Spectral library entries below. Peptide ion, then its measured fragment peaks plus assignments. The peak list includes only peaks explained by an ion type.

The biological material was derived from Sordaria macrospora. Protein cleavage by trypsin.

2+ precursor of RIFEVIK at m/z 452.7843
[72.08, 299] <immonium V>,
[84.08, 272] <immonium K-NH3>,
[86.10, 943] <immonium L/I>,
[102.06, 24] <immonium E>,
[120.08, 11] <immonium F>,
[129.10, 484] <y1-H2O>,
[130.09, 546] <y1-NH3>,
[147.11, 830] <y1>,
[242.19, 26] <y2-H2O>,
[260.20, 230] <y2>,
[270.19, 25] <b2>,
[273.65, 11] <b4++>,
[359.27, 48] <y3>,
[389.26, 14] <a3>,
[417.26, 32] <b3>,
[444.27, 30] <precursor-NH3++>,
[518.31, 58] <a4>,
[529.27, 21] <b4-NH3>,
[546.30, 912] <b4>,
[617.37, 221] <a5>,
[628.35, 21] <b5-NH3>,
[645.37, 1000] <b5>,
[730.46, 323] <a6>,
[758.46, 411] <b6>
Reliability: secure, 99%

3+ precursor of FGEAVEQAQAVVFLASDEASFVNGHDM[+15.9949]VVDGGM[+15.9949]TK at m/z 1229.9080
[271.14, 82] <int AQA>,
[299.17, 108] <int QAV>,
[300.15, 65] <int EAV>,
[334.14, 445] <b3>,
[357.18, 323] <int VEQ>,
[377.18, 83] <y3-H2O>,
[405.18, 872] <b4>,
[445.24, 338] <y5-CH4SO>,
[476.25, 359] <a5>,
[504.24, 378] <b5>,
[509.24, 1000] <y5>,
[534.23, 79] <y10-NH3++>,
[560.27, 107] <y6-CH4SO>,
[615.27, 93] <b6-H2O>,
[624.26, 433] <y6>,
[633.29, 125] <b6>,
[723.33, 231] <y7>,
[761.34, 115] <b7>,
[832.38, 388] <b8>,
[905.43, 116] <y9-CH4SO>,
[960.44, 109] <b9>,
[969.43, 119] <y9>,
[1031.48, 488] <b10>,
[1084.45, 84] <y10>,
[1130.55, 241] <b11>,
[1214.53, 239] <y12-CH4SO>,
[1221.52, 159] <y11>,
[1278.53, 250] <y12>,
[1392.58, 196] <y13>,
[1491.65, 179] <y14>,
[1925.84, 118] <y18>,
[2127.87, 132] <y20>
Reliability: secure, 99%

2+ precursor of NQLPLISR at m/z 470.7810
[70.07, 54] <immonium P>,
[86.10, 421] <immonium L/I>,
[87.06, 88] <a1>,
[175.12, 73] <y1>,
[183.15, 16] <int LP-CO>,
[211.14, 53] <int LP>,
[215.11, 14] <a2>,
[225.10, 14] <b2-H2O>,
[226.08, 171] <b2-NH3>,
[243.11, 484] <b2>,
[262.15, 43] <y2>,
[293.19, 50] <y5++>,
[324.23, 15] <int LPL>,
[339.17, 47] <b3-NH3>,
[356.19, 144] <b3>,
[358.21, 13] <y3-NH3>,
[375.24, 39] <y3>,
[488.32, 20] <y4>,
[567.36, 23] <y5-H2O>,
[568.34, 19] <y5-NH3>,
[585.37, 1000] <y5>,
[698.46, 280] <y6>
Reliability: secure, 99%

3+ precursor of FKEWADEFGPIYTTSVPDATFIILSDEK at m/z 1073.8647
[237.12, 12] <int YT-CO>,
[245.08, 10] <int DE>,
[258.15, 13] <y2-H2O>,
[265.12, 18] <int YT>,
[268.17, 14] <int GPI>,
[276.17, 23] <b2>,
[284.12, 34] <int PDA>,
[302.15, 10] <int FGP>,
[385.17, 22] <int PDAT>,
[391.18, 11] <y3>,
[405.21, 17] <b3>,
[478.21, 45] <y4>,
[532.24, 36] <int PDATF>,
[591.30, 86] <b4>,
[617.33, 16] <y11-H2O++>,
[645.32, 91] <int PDATFI>,
[662.33, 19] <b5>,
[704.38, 86] <y6>,
[759.40, 12] <y14-NH3++>,
[777.35, 19] <b6>,
[817.47, 52] <y7>,
[878.40, 16] <b15-NH3++>,
[888.39, 13] <b7-H2O>,
[906.40, 33] <b7>,
[964.53, 57] <y8>,
[1053.47, 36] <b8>,
[1065.58, 59] <y9>,
[1110.49, 44] <b9>,
[1136.62, 73] <y10>,
[1251.64, 41] <y11>,
[1320.62, 104] <b11>,
[1330.69, 25] <y12-H2O>,
[1348.70, 1000] <y12>,
[1447.74, 23] <y13>,
[1455.69, 18] <a12>,
[1483.67, 19] <b12>,
[1534.80, 25] <y14>,
[1635.82, 34] <y15>,
[1853.84, 13] <b16-H2O>,
[1871.86, 26] <b16>
Reliability: secure, 99%